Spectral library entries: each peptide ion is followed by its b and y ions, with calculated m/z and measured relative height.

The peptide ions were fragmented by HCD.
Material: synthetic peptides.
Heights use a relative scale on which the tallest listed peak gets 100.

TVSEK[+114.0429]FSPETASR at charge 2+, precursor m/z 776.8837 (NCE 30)
175.1190 4 y1
201.1234 20 b2
262.1510 7 y2
288.1554 6 b3
333.1881 6 y3
417.1980 4 b4
434.2358 12 y4
563.2784 3 y5
568.7884 26 y9^2+
633.3097 8 y10^2+
659.3359 10 b5
660.3311 70 y6
676.8257 50 y11^2+
726.3599 4 y12^2+
747.3632 82 y7
806.4043 10 b6
893.4363 8 b7
894.4316 100 y8
1119.5317 2 b9
1136.5695 24 y9
1265.6121 7 y10
1352.6440 30 y11

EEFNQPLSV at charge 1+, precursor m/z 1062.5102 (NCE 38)
118.0863 4 y1
205.1183 35 y2
259.0925 100 b2
318.2024 8 y3
406.1609 19 b3
415.2551 27 y4
520.2038 8 b4
648.2624 8 b5

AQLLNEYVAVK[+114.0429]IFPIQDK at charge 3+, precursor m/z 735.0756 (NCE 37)
147.1128 7 y1
200.1030 79 b2
262.1397 11 y2
313.1870 22 b3
390.1983 19 y3
426.2711 2 b4
503.2824 17 y4
551.8164 3 y8^2+
600.3351 100 y5
601.3506 29 y9^2+
669.3566 4 b6
747.4036 58 y6
832.4199 3 b7
860.4876 27 y7
1102.6255 17 y8
1201.6940 8 y9
1272.7311 17 y10
1371.7994 9 y11

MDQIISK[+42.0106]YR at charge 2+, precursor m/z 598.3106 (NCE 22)
175.1190 5 y1
247.0747 9 b2
338.1823 12 y2
354.7056 2 y5^2+
375.1333 54 b3
475.2769 21 y7^2+
488.2173 44 b4
508.2878 12 y3
532.7904 5 y8^2+
595.3198 93 y4
601.3014 26 b5
688.3334 4 b6
708.4039 100 y5
821.4880 36 y6
858.4390 3 b7
949.5466 9 y7
1021.5023 2 b8
1064.5735 9 y8